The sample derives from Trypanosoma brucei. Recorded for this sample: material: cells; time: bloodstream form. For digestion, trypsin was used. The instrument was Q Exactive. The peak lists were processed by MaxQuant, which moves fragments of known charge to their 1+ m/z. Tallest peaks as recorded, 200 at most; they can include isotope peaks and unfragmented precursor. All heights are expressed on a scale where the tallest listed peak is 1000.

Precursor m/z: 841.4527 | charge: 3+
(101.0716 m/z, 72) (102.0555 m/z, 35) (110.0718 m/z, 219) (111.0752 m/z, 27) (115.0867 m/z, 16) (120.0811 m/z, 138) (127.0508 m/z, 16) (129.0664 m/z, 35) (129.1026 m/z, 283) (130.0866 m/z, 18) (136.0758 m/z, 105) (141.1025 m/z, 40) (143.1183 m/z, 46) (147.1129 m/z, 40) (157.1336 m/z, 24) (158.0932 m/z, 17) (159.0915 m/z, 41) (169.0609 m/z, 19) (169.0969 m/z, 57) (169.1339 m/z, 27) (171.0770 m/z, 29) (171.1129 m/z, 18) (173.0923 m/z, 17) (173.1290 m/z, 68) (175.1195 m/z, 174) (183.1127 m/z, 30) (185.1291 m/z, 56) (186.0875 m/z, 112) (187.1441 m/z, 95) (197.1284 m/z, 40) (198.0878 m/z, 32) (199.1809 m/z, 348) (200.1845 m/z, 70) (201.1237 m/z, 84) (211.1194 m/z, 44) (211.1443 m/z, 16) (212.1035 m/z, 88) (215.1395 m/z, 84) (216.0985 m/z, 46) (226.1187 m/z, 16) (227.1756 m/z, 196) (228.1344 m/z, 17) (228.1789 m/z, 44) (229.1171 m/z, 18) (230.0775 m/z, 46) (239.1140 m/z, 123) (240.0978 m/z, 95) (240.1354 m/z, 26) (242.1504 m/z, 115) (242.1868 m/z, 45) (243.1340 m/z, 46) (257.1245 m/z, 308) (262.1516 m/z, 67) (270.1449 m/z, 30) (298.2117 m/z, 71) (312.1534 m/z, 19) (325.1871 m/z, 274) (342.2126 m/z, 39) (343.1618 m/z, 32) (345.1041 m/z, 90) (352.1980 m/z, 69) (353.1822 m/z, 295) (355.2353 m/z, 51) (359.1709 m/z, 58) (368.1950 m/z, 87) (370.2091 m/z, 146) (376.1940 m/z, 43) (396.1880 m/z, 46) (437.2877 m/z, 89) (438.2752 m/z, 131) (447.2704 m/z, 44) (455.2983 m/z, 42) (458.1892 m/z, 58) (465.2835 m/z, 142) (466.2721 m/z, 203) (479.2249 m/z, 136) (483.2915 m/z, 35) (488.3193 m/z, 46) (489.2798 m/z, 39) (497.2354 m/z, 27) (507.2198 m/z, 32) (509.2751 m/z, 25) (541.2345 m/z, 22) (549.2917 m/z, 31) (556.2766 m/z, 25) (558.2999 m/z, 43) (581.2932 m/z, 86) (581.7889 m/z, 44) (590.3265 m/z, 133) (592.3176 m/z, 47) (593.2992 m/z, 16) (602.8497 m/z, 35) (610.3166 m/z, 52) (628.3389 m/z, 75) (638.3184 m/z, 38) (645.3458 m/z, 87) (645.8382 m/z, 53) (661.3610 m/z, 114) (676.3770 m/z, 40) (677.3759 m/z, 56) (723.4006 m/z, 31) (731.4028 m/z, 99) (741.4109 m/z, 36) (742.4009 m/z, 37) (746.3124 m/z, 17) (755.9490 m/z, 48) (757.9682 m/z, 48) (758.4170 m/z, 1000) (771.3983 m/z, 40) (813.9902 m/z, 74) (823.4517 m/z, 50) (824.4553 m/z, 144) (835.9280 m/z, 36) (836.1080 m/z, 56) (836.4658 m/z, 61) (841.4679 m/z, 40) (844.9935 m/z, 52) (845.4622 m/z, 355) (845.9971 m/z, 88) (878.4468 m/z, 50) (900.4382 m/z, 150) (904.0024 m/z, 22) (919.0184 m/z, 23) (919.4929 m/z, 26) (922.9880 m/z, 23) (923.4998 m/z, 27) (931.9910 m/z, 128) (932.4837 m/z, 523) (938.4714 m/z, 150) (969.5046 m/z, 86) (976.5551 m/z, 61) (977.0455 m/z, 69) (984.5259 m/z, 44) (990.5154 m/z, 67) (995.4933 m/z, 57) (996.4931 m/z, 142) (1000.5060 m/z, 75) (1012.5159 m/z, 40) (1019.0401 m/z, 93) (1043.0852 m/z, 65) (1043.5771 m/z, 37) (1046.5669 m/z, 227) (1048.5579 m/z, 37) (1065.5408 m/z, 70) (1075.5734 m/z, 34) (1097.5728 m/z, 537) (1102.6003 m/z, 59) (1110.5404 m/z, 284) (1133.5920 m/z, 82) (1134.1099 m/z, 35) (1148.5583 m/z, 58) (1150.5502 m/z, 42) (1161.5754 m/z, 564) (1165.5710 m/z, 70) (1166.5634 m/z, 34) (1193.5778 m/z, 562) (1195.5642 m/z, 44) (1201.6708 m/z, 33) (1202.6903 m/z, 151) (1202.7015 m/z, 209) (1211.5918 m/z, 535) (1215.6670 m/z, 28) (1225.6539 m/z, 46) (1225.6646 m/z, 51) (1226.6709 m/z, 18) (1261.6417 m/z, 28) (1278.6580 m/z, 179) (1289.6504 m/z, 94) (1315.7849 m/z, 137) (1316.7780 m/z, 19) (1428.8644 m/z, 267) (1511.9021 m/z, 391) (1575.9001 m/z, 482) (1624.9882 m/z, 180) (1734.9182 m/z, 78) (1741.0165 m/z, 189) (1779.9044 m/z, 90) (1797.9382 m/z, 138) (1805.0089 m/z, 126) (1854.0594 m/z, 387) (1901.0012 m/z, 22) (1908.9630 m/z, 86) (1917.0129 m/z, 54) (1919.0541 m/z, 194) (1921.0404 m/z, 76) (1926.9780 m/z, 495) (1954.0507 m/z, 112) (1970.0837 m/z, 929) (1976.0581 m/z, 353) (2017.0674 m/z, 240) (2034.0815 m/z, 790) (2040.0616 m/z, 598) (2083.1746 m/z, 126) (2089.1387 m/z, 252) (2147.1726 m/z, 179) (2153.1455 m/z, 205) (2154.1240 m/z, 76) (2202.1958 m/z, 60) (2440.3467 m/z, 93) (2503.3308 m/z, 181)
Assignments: y1 = 175.1195; y4 = 488.3193; y7 = 731.4028; y8 = 878.4468; y10 = 1161.5754; y10++ = 581.2932; y13++ = 758.4170; y16 = 1797.9382; y17 = 1926.9780; y18 = 2040.0616; y19 = 2153.1455; b2 = 186.0875; b3 = 257.1245; b4 = 370.2091; b5 = 483.2915; y10-CH4SO = 1097.5728; y10-CH4SO++ = 549.2917; y11-CH4SO = 1225.6646; y17-H2O = 1908.9630; y18-CH4SO = 1976.0581; y19-CH4SO = 2089.1387; b2-NH3 = 169.0609; b3-H2O = 239.1140; b3-NH3 = 240.0978; b4-H2O = 352.1980; b4-NH3 = 353.1822; b5-H2O = 465.2835; b5-NH3 = 466.2721; b9-H2O = 932.4837; b11-H2O = 1102.6003; b12-H2O = 1215.6670; a1 = 101.0716; a2 = 158.0932; a4 = 342.2126; a5 = 455.2983; internal-GAL = 242.1504; internal-ALL = 298.2117; internal-GALL = 355.2353; internal-QD[Dehydrated]GI = 396.1880; imm(E) = 102.0555; imm(W) = 159.0915; y11-CH4SO isotope = 1226.6709
Leading candidate: QGALLLEQD[Dehydrated]GIIKPWM[Oxidation]GGEISLR - 80%; QGALLLE[Dehydrated]QDGIIKPWM[Oxidation]GGEISLR - 5%; something unlisted - 15%
Protein's organism: Escherichia coli